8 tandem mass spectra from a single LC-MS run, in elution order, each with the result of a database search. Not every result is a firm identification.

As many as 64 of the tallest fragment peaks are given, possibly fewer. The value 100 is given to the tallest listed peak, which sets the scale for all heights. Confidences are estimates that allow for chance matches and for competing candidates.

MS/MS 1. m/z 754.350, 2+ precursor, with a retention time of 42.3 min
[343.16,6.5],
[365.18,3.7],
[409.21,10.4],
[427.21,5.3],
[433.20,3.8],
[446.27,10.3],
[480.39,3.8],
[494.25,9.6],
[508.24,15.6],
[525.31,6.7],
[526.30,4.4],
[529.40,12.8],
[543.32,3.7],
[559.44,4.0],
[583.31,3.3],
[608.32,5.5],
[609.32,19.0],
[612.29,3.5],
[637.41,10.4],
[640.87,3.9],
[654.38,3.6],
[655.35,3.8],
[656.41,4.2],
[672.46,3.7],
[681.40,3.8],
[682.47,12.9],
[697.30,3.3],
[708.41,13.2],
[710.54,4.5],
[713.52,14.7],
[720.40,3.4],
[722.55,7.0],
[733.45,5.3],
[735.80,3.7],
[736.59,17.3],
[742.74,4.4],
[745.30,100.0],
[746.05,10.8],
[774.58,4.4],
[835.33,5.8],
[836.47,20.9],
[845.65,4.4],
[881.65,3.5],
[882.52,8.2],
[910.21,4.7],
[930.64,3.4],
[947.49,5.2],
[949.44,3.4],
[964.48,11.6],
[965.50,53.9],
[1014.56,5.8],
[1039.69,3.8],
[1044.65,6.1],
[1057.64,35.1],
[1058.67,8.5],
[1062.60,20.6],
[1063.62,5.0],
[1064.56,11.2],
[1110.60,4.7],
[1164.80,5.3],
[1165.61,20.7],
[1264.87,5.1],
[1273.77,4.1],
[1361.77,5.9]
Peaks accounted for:
- y3, 365.18
- y4, 494.25
- y5, 609.32
- y6, 708.41
- y7, 836.47
- y8, 965.50
- y9, 1064.56
- y10, 1165.61
- y10^2+, 583.31
- b3, 343.16
- b5, 543.32
- b6, 672.46
- b9, 1014.56
- y8-H2O, 947.49
- b4-NH3, 427.21
- b5-H2O, 525.31
- b6-H2O, 654.38
- b6-NH3, 655.35
- b8-NH3, 882.52
- p-H2O^2+, 745.30
Shortlist:
1) QDVTVEQVN(+0.98)EAM(+15.99)K (confident)
PTMs: deamidation on N9 and oxidation on M12
Chemical formula: C61H102N16O26S

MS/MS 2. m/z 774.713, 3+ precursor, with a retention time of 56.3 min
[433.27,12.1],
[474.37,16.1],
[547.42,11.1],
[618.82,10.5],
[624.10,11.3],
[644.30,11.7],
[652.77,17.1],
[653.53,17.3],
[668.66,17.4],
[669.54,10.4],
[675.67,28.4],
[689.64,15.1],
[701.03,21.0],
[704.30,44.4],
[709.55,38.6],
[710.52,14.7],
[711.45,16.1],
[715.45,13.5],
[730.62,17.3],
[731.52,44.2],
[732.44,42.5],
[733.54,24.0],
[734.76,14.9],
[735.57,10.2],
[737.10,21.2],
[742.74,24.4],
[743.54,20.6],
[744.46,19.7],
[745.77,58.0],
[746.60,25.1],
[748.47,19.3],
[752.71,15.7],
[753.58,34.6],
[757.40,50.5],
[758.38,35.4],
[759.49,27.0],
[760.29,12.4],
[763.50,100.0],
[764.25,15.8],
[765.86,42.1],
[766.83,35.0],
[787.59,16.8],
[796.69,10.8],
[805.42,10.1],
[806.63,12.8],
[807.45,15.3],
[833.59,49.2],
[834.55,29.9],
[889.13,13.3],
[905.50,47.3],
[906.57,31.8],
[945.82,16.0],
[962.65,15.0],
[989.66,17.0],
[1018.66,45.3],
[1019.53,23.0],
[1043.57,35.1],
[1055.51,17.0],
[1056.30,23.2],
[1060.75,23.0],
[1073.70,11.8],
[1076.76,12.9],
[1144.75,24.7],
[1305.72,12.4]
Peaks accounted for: -
Shortlist: no confident match

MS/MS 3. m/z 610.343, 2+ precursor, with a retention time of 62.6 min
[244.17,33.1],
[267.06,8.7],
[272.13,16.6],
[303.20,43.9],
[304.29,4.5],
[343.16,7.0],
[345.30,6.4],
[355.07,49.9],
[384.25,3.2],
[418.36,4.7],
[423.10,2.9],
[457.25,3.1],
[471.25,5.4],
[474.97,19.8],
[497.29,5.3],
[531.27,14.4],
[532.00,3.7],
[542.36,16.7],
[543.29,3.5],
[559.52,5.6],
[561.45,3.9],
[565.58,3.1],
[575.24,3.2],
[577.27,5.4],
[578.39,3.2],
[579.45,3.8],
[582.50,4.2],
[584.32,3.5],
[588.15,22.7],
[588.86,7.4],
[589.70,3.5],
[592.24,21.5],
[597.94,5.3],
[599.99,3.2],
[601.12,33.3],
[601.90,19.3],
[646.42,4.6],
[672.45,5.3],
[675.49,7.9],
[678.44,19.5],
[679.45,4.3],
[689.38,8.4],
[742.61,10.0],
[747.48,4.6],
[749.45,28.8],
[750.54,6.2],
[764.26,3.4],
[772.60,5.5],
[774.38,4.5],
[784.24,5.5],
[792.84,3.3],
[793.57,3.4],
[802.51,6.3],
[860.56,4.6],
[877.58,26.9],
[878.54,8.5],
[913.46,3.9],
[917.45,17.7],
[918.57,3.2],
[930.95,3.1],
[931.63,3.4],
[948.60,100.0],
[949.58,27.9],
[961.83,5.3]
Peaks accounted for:
- y2, 303.20
- y3, 418.36
- y4, 531.27
- y5, 678.44
- y6, 749.45
- y7, 877.58
- y8, 948.60
- y8^2+, 474.97
- b2, 272.13
- b3, 343.16
- b4, 471.25
- b5, 542.36
- b6, 689.38
- b7, 802.51
- b8, 917.45
- y7-NH3, 860.56
- a2, 244.17
- p-H2O^2+, 601.12
- b5 isotope, 543.29
- y5 isotope, 679.45
- y6 isotope, 750.54
- y7 isotope, 878.54
- b8 isotope, 918.57
- y8 isotope, 949.58
Shortlist:
1) (+57.02)-TIAQAFLDKR (tentative)

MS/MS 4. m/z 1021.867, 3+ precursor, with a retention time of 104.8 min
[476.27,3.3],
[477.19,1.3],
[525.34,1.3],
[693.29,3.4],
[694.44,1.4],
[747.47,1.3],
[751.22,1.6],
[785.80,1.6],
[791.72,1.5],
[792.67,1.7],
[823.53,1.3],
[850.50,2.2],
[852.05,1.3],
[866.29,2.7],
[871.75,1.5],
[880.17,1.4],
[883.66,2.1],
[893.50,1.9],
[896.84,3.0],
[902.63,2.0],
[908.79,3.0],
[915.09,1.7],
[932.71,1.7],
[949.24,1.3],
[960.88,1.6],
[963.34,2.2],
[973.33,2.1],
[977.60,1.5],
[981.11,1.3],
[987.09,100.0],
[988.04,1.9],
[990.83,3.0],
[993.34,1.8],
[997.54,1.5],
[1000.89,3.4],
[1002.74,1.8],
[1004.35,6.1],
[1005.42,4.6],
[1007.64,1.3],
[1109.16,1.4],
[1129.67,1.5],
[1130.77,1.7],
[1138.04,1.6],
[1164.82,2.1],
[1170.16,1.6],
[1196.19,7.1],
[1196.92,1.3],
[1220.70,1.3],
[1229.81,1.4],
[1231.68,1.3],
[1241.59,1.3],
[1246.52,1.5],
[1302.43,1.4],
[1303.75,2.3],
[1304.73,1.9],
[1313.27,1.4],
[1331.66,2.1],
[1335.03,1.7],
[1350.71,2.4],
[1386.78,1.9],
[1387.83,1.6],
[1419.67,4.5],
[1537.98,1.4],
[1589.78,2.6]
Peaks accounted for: -
Shortlist: not identified

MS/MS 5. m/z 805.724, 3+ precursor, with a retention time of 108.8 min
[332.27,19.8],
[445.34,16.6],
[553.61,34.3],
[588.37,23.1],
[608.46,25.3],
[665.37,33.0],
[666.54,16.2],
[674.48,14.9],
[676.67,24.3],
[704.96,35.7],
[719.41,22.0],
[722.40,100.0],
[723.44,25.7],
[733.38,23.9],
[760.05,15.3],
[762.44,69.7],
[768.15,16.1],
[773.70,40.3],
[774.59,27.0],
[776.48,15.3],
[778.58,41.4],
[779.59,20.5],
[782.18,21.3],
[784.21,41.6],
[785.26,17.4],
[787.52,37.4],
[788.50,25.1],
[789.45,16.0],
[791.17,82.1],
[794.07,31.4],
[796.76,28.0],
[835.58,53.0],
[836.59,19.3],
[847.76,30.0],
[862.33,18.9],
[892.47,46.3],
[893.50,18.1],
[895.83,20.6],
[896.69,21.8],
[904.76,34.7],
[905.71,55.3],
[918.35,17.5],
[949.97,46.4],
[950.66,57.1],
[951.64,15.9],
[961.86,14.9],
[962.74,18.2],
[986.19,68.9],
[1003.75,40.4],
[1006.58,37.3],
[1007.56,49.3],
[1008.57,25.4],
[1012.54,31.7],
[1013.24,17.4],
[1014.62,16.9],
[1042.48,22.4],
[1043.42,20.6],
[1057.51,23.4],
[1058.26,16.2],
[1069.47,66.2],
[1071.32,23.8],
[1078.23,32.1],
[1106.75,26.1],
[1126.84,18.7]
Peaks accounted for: -
Shortlist: no peptide assigned

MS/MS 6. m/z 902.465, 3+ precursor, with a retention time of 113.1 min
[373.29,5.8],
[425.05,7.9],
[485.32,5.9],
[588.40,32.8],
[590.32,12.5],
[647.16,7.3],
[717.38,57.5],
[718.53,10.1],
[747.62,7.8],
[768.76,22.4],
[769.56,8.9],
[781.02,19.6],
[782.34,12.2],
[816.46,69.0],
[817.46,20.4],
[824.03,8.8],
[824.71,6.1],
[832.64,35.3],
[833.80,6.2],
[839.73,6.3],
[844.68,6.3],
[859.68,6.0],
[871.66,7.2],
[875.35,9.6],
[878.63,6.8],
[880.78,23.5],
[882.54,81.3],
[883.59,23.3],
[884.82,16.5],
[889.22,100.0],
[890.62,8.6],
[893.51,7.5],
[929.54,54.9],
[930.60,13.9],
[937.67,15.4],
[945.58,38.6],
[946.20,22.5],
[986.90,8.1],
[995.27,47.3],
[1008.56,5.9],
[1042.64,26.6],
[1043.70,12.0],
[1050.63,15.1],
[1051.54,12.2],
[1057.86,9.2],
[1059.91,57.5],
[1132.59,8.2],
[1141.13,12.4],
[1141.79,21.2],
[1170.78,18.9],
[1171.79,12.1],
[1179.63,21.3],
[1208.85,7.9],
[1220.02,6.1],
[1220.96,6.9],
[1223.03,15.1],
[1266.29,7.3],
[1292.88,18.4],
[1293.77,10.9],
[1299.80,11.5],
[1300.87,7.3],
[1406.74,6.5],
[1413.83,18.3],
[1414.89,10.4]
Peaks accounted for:
- y4, 588.40
- y5, 717.38
- y6, 816.46
- y7, 929.54
- y8, 1042.64
- y9, 1170.78
- y10, 1299.80
- y11, 1413.83
- y20^2+, 1220.02
- b7, 882.54
- b9, 1050.63
- b10, 1179.63
- b10^2+, 590.32
- b11, 1292.88
- b11^2+, 647.16
- b12, 1406.74
- b13^2+, 768.76
- b14^2+, 832.64
- b15^2+, 889.22
- b16^2+, 945.58
- b17^2+, 995.27
- b18^2+, 1059.91
- b19^2+, 1141.13
- b20^2+, 1223.03
- b21^2+, 1266.29
- y5 isotope, 718.53
- y6 isotope, 817.46
- b7 isotope, 883.59
- y7 isotope, 930.60
- y8 isotope, 1043.70
- b9 isotope, 1051.54
- y9 isotope, 1171.79
- b11 isotope, 1293.77
- y10 isotope, 1300.87
- y11 isotope, 1414.89
Shortlist:
1) (+57.02)-LPERSELPAEINEQLIVEYYSR (tentative)
2) LPERSE(+57.02)LPAEINEQLIVEYYSR (doubtful)
3) LPE(+57.02)RSELPAEINEQLIVEYYSR (doubtful)

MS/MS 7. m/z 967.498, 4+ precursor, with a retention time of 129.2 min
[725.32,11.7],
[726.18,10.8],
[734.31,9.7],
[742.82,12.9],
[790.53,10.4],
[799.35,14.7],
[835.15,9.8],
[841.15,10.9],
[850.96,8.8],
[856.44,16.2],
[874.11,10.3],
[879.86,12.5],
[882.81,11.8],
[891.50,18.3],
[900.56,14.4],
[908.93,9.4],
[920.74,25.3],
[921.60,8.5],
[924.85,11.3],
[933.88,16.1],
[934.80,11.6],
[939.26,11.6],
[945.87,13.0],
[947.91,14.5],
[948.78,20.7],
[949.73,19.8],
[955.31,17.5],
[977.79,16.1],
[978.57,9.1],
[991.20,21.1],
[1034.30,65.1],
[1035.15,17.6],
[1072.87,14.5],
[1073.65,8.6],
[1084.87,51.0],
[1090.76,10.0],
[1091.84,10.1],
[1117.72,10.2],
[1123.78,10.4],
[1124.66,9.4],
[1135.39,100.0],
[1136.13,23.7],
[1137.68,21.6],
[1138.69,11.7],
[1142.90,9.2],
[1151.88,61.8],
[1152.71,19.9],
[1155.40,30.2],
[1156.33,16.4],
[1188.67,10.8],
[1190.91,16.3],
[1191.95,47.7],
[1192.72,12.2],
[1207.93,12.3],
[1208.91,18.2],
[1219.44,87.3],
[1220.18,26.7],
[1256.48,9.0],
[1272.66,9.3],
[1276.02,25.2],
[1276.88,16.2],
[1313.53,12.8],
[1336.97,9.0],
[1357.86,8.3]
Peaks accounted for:
- y10, 1188.67
- y17^2+, 977.79
- y18^2+, 1034.30
- y19^2+, 1084.87
- y20^2+, 1135.39
- y21^2+, 1191.95
- b16^2+, 900.56
- y22^2+ or y33^3+, 1256.48
Shortlist:
1) VTHFNDEATLLNEITTINPNEVVINDNISDNLKR via the M+1 peak (tentative)
2) VTHFNDEATLLNEITTIN(+0.98)PNEVVINDNISDNLKR (doubtful)
3) VTHFNDEATLLNEITTINPN(+0.98)EVVINDNISDNLKR (doubtful)

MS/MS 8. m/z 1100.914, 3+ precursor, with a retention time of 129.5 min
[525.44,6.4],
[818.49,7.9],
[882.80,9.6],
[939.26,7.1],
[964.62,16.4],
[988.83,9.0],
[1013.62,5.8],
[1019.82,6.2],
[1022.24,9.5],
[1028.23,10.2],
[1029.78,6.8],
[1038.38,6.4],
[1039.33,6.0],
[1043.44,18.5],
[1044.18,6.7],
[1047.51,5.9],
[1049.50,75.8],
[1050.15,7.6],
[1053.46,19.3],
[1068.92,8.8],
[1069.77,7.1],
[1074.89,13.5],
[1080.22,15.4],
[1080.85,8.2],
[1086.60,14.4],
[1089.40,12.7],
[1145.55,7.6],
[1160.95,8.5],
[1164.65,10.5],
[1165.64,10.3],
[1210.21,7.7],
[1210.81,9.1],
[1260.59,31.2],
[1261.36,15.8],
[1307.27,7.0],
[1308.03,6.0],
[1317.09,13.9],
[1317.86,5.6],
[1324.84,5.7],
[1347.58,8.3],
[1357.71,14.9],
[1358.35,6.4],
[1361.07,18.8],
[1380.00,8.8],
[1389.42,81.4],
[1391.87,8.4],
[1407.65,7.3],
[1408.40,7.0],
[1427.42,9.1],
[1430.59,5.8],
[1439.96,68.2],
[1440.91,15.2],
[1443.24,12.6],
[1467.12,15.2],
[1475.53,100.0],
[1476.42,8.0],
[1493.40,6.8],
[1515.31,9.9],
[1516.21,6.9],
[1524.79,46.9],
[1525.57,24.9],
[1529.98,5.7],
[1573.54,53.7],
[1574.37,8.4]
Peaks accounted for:
- y8, 964.62
- y10, 1164.65
- y15^2+, 882.80
- y16^2+, 939.26
- y17^2+, 988.83
- y18^2+, 1038.38
- y22^2+, 1260.59
- y23^2+, 1317.09
- y28^2+, 1524.79
- b5, 525.44
- b19^2+, 1019.82
- b20^2+, 1068.92
- b25^2+, 1347.58
- y28-H2O^2+, 1515.31
Shortlist:
1) (+57.02)-VPVATGSLTELTVVLEKQDVTVEQVNEAM(+15.99)K (doubtful)

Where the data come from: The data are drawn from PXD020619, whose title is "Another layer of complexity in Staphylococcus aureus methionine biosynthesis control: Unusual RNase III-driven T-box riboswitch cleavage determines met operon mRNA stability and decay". The material is from Staphylococcus aureus subsp. aureus str. Newman. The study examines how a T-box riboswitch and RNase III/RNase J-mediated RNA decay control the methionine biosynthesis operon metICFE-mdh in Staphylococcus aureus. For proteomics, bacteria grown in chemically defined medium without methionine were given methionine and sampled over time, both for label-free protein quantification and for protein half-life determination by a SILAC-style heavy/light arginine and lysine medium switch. Conditions of this sample: strain: Newman; material: cells; medium: chemically defined medium without methionine; treatment: methionine addition after methionine deprivation; dose: 10 mM methionine; time: 60 min after methionine addition; method: Orbitrap Elite, label-free. Proteolytic enzyme: trypsin. Fragmentation method: CID. Fragments were measured at unit resolution, so match them within 0.5 m/z.